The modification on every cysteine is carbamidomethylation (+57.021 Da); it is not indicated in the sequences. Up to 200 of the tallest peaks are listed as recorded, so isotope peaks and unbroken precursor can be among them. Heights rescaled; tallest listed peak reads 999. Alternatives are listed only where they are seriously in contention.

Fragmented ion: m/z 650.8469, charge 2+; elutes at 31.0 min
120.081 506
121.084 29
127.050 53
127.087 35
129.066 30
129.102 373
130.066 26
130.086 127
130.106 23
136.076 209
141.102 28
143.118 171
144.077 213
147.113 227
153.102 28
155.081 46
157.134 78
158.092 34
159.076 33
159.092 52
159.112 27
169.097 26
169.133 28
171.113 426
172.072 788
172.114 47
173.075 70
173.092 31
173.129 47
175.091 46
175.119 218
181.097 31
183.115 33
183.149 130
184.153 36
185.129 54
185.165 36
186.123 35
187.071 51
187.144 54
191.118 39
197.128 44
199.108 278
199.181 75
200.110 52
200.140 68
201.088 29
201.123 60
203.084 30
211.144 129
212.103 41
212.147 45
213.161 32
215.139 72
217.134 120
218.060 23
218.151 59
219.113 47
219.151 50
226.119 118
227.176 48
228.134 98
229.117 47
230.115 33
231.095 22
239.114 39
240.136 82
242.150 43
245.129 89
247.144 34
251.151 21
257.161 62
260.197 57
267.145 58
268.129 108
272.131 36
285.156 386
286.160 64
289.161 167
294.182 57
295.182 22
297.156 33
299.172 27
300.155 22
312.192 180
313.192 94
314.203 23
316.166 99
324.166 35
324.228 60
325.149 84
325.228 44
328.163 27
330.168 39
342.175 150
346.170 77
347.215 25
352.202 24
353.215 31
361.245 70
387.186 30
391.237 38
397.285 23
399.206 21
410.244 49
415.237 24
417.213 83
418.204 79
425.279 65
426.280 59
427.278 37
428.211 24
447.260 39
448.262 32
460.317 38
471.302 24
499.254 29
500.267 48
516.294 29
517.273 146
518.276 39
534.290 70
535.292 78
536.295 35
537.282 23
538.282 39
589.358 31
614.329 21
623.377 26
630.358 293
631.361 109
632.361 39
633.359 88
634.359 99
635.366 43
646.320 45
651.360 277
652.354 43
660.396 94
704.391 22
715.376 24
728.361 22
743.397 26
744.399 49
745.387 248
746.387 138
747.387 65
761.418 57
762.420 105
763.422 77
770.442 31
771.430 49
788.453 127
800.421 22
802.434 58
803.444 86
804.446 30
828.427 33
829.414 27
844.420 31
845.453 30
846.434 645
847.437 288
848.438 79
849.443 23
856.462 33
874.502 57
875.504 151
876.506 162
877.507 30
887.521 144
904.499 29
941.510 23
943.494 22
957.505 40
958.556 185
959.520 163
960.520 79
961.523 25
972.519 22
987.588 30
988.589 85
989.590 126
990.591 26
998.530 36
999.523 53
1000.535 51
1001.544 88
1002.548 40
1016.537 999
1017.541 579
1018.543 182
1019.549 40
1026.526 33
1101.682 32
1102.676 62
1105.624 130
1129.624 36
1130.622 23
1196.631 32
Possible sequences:
* NGIGITDIVENR: secure
Formula: C54H93N17O20; Monoisotopic mass: 1299.6783 Da; Intensity explained: 41%; Backbone bonds with an ion: 10 of 11; Neutral mass: 1299.679 Da
Fragment annotation: 144.077 a2, 158.092 y1-NH3, 172.072 b2, 173.075 b2 13C, 175.119 y1, 228.134 int(GIG), 257.161 a3, 267.145 b3-H2O, 268.129 b3-NH3, 285.156 b3, 286.160 b3 13C, 289.161 y2, 324.166 b4-H2O, 325.149 b4-NH3, 330.168 int(ITD), 342.175 b4, 387.186 int(GITD), 418.204 y3, 517.273 y4, 518.276 y4 13C, 630.358 y5, 631.361 y5 13C, 632.361 y5 13C2, 728.361 y6-NH3, 745.387 y6, 746.387 y6 13C, 747.387 y6 13C2, 828.427 y7-H2O, 829.414 y7-NH3, 846.434 y7, 847.437 y7 13C, 848.438 y7 13C2, 849.443 y7 13C3, 941.510 y8-H2O, 959.520 y8, 960.520 y8 13C, 961.523 y8 13C2, 998.530 y9-H2O, 1016.537 y9, 1017.541 y9 13C, 1018.543 y9 13C2, 1019.549 y9 13C3, 1129.624 y10, 1130.622 y10 13C

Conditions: Cleavage enzyme: trypsin. These are HCD spectra acquired on Q Exactive HF.